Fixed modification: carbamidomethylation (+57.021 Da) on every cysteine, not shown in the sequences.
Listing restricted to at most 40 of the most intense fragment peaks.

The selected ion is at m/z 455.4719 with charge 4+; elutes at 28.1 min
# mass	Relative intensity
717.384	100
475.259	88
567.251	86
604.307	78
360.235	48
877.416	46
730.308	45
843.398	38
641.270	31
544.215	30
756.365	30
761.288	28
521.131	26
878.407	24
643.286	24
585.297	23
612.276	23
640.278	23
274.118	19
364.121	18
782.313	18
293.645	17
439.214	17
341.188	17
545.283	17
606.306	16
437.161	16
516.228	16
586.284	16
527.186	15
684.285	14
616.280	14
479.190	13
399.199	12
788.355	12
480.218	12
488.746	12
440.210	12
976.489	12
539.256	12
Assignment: SVQHDYIVCLEDGKR
Confidence: 90%
Modifications: only the fixed ones; Explained intensity: 59%; Backbone bonds with an ion: 8 of 14; Protein match: ROS/MUCR transcriptional regulator (CCNA_01418, A0A0H3C7B0); Position in protein: 77-91; Protein's organism: Caulobacter vibrioides; Observed mass: 1817.858 Da
Assignments:
360.235: y3
475.259: y4
604.307: y5
717.384: y6
877.416: y7
439.214: y7²⁺
976.489: y8
488.746: y8²⁺
545.283: y9²⁺
567.251: b5
730.308: b6
843.398: b7
586.284: y5-H2O
539.256: a5
480.218: int. VQHD
544.215: int. QHDY

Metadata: Derived from Caulobacter vibrioides NA1000. Conditions of this sample: strain: NA1000; material: whole cells. Digestion enzyme: trypsin. What were the spectra measured on? timsTOF Pro.